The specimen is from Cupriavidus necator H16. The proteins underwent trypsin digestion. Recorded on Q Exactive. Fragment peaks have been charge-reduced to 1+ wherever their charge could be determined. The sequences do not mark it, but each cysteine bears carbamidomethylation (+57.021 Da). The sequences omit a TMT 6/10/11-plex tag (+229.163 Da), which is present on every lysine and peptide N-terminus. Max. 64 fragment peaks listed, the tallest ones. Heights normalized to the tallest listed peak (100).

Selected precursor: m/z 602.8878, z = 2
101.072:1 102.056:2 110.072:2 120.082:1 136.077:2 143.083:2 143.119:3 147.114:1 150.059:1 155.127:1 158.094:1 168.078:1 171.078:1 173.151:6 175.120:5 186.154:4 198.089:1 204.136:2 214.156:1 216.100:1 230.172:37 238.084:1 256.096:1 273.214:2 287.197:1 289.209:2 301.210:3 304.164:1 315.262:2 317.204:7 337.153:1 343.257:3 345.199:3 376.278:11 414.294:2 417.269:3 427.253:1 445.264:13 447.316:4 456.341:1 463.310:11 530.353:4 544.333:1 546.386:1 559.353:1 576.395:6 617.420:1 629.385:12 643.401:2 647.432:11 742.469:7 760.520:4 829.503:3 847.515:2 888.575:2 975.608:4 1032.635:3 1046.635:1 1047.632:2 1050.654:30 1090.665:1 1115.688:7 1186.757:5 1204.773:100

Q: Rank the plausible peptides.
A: {"SQIAISK": 0.99}

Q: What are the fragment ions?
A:
101.072,immonium Q
230.172,tag ion
289.209,a1
317.204,b1
376.278,y1
417.269,a2
427.253,b2-H2O
445.264,b2
463.310,y2
530.353,a3
576.395,y3
629.385,b4
647.432,y4
742.469,b5
760.520,y5
829.503,b6
888.575,y6
1204.773,precursor